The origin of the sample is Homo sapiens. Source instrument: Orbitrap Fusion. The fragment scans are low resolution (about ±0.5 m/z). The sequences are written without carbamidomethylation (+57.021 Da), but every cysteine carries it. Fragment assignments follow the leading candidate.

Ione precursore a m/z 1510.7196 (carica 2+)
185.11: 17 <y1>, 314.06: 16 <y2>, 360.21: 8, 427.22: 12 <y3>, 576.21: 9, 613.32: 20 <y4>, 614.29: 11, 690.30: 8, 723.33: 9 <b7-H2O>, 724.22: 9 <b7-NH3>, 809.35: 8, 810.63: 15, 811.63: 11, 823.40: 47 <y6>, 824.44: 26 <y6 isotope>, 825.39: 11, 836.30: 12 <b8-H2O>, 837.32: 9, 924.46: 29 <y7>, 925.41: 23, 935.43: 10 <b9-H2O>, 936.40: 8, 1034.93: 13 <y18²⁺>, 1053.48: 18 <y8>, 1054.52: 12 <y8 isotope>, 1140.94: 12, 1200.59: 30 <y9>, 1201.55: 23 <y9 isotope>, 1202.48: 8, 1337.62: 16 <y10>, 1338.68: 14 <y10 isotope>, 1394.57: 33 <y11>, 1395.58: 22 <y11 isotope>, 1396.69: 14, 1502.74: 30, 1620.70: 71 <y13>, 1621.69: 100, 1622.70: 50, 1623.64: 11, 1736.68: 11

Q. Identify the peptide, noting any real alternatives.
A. {"FSFSGNTLVSSSADPEGHFETPIWIER[Label:13C(6)15N(4)]": 0.99}

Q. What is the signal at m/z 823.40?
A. The annotation at m/z 823.40 is y6, which stands for the last 6 residues (PIWIER), charge 1+.

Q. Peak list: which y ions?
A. y1, y2, y3, y4, y6, y7, y8, y9, y10, y11, y13 and y18.

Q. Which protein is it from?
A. Neutral alpha-glucosidase AB (GANAB, Q14697), residues 865 to 891.